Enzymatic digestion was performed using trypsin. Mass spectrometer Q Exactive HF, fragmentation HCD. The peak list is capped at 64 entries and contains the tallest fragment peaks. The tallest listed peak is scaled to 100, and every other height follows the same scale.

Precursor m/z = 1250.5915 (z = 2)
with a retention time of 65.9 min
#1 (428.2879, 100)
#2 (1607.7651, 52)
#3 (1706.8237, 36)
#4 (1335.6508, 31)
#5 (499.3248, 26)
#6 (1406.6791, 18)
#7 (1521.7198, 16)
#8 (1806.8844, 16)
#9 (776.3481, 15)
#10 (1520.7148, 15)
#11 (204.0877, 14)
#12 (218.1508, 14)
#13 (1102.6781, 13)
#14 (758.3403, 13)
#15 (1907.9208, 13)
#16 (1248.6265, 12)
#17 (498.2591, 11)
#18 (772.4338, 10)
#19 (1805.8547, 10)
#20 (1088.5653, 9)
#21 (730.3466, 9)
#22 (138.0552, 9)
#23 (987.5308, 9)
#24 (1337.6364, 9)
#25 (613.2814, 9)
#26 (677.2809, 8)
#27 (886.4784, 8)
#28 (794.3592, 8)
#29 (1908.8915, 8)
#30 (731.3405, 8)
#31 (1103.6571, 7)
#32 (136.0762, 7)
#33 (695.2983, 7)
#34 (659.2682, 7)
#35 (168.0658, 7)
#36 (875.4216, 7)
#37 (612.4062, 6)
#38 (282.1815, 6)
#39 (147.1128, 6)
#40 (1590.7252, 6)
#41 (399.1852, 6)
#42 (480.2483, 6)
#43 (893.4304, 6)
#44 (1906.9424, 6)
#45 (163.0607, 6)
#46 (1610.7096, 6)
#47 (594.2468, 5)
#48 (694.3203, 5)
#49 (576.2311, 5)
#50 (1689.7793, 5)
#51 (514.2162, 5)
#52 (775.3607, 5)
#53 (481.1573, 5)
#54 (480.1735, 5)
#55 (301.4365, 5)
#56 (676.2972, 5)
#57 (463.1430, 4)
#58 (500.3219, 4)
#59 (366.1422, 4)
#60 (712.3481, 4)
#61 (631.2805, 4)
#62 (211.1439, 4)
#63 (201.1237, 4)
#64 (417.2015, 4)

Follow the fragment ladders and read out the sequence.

The precursor, m/z 1250.5915 with charge state 2+, has neutral mass 2499.168 Da.

y series from the C-terminal end, starting value H2O + H+ (19.018):
y1 147.1128: +128.0950 = K
y2 218.1508: +71.0380 = A
y4 428.2879: +210.1371 = tentatively L/I + P, order unknown
y5 499.3248: +71.0369 = A
y6 612.4062: +113.0814 = L/I
y7 772.4338: +160.0276 = C(+57.02)
y8 886.4784: +114.0446 = N
y9 987.5308: +101.0524 = T
y10 1088.5653: +101.0345 = T
y ion 1406.6791: +318.1138 = a gap, not read here
y ion 1520.7148: +114.0357 = N
y ion 1607.7651: +87.0503 = S
y ion 1706.8237: +99.0586 = V
y ion 1906.9424: +200.1187 = tentatively L/I + S, or T + V, order unknown
The gap from the last y ion to the whole peptide (MH+) is 593.23, which corresponds to a gap, not read here

b series, N-terminal residue first, counted from a proton (1.007):
b ion 481.1573: +480.1500 = a gap, not read here
b ion 594.2468: +113.0895 = L/I
b ion 695.2983: +101.0515 = T
b ion 794.3592: +99.0609 = V
b ion 893.4304: +99.0712 = V

That gives (480.1500 Da)LTVVSN(318.1138 Da)TTNC(+57.02)LA(210.1371 Da)AK; these steps do not settle the rest. L is written for L/I.

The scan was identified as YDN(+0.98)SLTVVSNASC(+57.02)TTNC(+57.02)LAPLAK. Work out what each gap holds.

- YDN(+0.98)S: calculated 480.149, observed 480.1500
- ASC(+57.02): calculated 318.100, observed 318.1138
- PL: calculated 210.137, observed 210.1371
Calculated mass 2499.162 Da; observed 2499.168 Da.

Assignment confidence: very likely, 90%
Peaks accounted for: imm. Y at 136.0762; y1 at 147.1128; y2-NH3 at 201.1237; int(PL) at 211.1439; y2 at 218.1508; int(LAP) at 282.1815; int(N(+0.98)SLT) at 417.2015; y4 at 428.2879; b4-H2O at 463.1430; b4 at 481.1573; y5 at 499.3248; b5-H2O at 576.2311; b5 at 594.2468; y6 at 612.4062; b6-H2O at 677.2809; b6 at 695.2983; y7 at 772.4338; b7-H2O at 776.3481; b7 at 794.3592; b8-H2O at 875.4216; y8 at 886.4784; b8 at 893.4304; y9 at 987.5308; y10 at 1088.5653; y11 at 1248.6265; y12 at 1335.6508; y13 at 1406.6791; y14 at 1520.7148; y14 13C at 1521.7198; y15-NH3 at 1590.7252; y15 at 1607.7651; y16-NH3 at 1689.7793; y16 at 1706.8237; y17 at 1805.8547; y18 at 1906.9424